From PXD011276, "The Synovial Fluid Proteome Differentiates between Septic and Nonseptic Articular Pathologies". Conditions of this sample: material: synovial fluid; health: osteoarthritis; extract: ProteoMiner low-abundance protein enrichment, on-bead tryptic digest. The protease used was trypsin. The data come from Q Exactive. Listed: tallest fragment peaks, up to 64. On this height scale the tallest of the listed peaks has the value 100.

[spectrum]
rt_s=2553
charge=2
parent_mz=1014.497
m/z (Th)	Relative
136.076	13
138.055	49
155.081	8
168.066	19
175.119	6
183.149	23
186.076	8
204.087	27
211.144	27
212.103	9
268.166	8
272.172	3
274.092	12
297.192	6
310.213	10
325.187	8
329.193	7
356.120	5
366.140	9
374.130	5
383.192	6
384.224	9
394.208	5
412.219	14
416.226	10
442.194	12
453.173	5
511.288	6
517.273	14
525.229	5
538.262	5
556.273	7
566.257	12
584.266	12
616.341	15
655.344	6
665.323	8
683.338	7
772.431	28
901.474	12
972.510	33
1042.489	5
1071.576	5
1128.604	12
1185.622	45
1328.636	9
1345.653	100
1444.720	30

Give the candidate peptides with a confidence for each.
GDSGGPLVC[Carbamidomethyl]GGVAEGVVTSGPR
Chance of being right: 99%

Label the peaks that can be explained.
1345.653 [y14] | 1185.622 [y13] | 972.510 [y10] | 1444.720 [y15] | 772.431 [y8] | 211.144 [int(PL)] | 183.149 [int(PL-CO)] | 616.341 [y6] | 517.273 [y5] | 584.266 [b7] | 901.474 [y9] | 1128.604 [y12] | 566.257 [b7-H2O] | 416.226 [y4] | 310.213 [int(PLV)] | 1328.636 [y14-NH3] | 212.103 [int(GGP)] | 325.187 [int(GGPL)] | 665.323 [b8-H2O] | 155.081 [int(GP)] | 268.166 [int(GPL)] | 556.273 [a7] | 683.338 [b8] | 329.193 [y3] | 175.119 [y1] | 655.344 [a8] | 453.173 [b6-H2O] | 374.130 [b5] | 356.120 [b5-H2O] | 1071.576 [y11] | 272.172 [y2]

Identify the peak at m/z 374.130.
m/z 374.130 represents b5, namely the first 5 residues (GDSGG), charge 1+.

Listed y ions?
y1, y2, y3, y4, y5, y6, y8, y9, y10, y11, y12, y13, y14 and y15.

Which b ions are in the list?
b5, b7 and b8.

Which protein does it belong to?
Complement factor D (A0A3Q2LBP6), residues 367 to 388.